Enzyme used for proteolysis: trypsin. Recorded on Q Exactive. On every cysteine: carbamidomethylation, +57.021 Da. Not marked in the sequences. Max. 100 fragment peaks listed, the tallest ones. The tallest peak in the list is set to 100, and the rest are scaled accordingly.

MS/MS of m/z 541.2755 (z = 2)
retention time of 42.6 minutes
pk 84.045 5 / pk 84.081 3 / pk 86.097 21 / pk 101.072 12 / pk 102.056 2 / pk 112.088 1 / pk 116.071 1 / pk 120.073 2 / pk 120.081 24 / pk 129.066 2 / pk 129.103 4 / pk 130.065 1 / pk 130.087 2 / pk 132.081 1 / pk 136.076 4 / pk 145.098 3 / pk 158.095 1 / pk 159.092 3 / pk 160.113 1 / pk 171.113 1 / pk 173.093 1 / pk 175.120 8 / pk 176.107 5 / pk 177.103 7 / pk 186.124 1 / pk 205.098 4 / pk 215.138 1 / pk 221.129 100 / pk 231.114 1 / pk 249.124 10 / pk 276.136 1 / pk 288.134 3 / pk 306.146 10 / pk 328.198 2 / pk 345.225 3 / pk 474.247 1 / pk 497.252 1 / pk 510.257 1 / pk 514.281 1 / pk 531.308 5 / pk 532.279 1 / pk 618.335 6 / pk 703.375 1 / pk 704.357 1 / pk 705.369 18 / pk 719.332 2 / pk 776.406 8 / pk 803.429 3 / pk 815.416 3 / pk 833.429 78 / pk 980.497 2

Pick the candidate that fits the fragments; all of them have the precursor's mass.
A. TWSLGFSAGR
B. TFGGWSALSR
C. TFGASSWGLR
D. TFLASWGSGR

C: TFGASSWGLR. b and y ions with a match: 3 for A, 6 for B, 10 for C and 4 for D.

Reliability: secure, 99%
Fragment annotation:
  221.129 a2
  833.429 y8
  120.081 imm(F)
  86.097 imm(L/I)
  705.369 y6
  101.072 int(GA-CO)
  249.124 b2
  306.146 b3
  776.406 y7
  175.120 y1
  177.103 int(FG-CO)
  618.335 y5
  531.308 y4
  205.098 int(FG)
  345.225 y3
  288.134 b3-H2O
  815.416 y8-H2O
  159.092 imm(W)
  980.497 y9
  328.198 y3-NH3
  129.066 int(GA)
  514.281 y4-NH3
  231.114 b2-H2O
  276.136 int(FGA)
  158.095 y1-NH3
  112.088 imm(R-NH3)
  171.113 int(GL)